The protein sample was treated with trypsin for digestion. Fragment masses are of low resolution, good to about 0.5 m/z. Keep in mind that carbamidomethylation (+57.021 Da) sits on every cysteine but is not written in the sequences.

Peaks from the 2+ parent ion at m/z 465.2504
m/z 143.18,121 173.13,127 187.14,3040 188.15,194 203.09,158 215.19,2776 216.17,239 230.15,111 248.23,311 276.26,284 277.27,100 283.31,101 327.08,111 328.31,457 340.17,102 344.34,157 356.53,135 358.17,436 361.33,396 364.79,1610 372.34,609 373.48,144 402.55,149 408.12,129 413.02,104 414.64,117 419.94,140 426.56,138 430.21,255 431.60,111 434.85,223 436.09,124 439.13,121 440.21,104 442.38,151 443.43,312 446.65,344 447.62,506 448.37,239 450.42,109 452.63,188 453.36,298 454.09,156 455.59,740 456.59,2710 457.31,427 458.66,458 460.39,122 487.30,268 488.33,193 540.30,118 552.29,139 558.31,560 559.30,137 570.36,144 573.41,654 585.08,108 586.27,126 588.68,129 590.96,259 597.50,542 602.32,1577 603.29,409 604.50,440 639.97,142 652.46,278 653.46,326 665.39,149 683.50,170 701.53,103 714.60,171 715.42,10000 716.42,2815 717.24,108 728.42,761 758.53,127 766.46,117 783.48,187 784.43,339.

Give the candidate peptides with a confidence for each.
TLLDDPQK (prob. 99%)

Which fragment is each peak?
mz,ion
372.34,y_3
487.30,y_4
602.32,y_5
715.42,y_6
215.19,b_2
328.31,b_3
443.43,b_4
558.31,b_5
187.14,a_2
456.59,parent-H2O++
373.48,y_3 iso1
559.30,b_5 iso1
603.29,y_5 iso1
716.42,y_6 iso1

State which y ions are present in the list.
y3, y4, y5 and y6.

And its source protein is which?
peptidyl-tRNA hydrolase (CGI_10003857, K1QII7), residues 116 to 123; it is shared, with other genes numbering 1.

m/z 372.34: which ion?
For m/z 372.34, the assignment is y_3: the last 3 residues (PQK), charge 1+.

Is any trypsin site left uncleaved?
Count: 0.